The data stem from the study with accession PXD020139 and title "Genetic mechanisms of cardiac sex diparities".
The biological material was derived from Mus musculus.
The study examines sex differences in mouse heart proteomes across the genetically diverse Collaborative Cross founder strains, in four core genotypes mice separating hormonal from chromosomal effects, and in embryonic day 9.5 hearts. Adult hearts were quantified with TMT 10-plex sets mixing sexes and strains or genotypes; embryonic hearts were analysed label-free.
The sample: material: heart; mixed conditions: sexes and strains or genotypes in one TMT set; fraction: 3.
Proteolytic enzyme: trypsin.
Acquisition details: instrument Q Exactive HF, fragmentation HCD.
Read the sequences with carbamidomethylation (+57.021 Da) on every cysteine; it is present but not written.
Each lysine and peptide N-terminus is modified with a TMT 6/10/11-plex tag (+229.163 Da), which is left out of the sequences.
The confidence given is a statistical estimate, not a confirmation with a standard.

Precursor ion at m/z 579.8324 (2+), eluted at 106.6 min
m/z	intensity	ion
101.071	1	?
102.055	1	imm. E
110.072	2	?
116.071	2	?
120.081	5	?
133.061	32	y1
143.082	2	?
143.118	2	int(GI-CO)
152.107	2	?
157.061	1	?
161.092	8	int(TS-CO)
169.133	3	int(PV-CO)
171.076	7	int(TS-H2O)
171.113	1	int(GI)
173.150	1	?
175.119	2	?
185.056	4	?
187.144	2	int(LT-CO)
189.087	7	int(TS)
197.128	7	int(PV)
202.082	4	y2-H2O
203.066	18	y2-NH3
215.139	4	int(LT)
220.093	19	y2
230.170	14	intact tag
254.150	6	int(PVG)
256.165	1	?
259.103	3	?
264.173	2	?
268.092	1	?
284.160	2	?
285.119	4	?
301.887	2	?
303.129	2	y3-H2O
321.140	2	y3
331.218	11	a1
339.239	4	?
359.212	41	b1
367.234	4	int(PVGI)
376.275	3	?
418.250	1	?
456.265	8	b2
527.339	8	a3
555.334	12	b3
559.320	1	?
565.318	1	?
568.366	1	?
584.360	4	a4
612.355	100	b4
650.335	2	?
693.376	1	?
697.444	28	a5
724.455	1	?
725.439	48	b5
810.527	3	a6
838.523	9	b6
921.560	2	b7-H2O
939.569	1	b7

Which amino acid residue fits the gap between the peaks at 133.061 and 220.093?
The distance between the peaks is 87.032, which fits the residue mass of serine (S), 87.032.

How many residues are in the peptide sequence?
Residue count: 9.

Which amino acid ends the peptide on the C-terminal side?
Asparagine [N].

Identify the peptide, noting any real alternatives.
EPVGILTSN - 0.99